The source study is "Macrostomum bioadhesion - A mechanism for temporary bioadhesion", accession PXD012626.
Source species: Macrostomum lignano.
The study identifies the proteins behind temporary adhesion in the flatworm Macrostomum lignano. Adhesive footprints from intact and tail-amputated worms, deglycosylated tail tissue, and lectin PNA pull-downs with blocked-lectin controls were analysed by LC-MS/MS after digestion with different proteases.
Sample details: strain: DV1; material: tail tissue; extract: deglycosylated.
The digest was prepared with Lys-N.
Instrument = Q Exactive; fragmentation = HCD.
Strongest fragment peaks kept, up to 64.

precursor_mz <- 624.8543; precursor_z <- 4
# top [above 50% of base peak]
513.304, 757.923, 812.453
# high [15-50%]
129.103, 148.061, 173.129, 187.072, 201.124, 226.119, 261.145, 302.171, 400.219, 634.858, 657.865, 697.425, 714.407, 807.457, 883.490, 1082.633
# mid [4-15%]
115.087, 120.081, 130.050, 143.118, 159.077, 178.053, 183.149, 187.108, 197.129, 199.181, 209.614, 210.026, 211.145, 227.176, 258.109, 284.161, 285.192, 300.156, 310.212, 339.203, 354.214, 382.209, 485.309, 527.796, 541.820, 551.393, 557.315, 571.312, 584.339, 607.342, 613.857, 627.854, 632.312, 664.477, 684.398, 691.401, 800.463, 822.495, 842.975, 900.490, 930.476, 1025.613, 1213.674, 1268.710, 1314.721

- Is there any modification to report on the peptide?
  No modification to report.

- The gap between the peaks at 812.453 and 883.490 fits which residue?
  The gap comes to 71.037. The residue that fits is alanine (A), residue mass 71.037.

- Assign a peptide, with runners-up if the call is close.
  - KGVDILADAVSITMGPKGRNVILE: confident, 99%

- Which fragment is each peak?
  148.061: y1
261.145: y2
800.463: y7
1025.613: y9
1082.633: y10
541.820: y10(2+)
1213.674: y11
607.342: y11(2+)
1314.721: y12
657.865: y12(2+)
714.407: y13(2+)
757.923: y14(2+)
807.457: y15(2+)
842.975: y16(2+)
900.490: y17(2+)
285.192: b3
400.219: b4
513.304: b5
697.425: b7
812.453: b8
883.490: b9
130.050: y1-H2O
382.209: b4-H2O
485.309: a5
159.077: internal AD-CO
173.129: internal SI-CO
187.072: internal AD
187.108: internal VS
199.181: internal IL-CO
201.124: internal SI
227.176: internal IL
258.109: internal ADA
284.161: internal SIT-H2O
300.156: internal LAD
302.171: internal SIT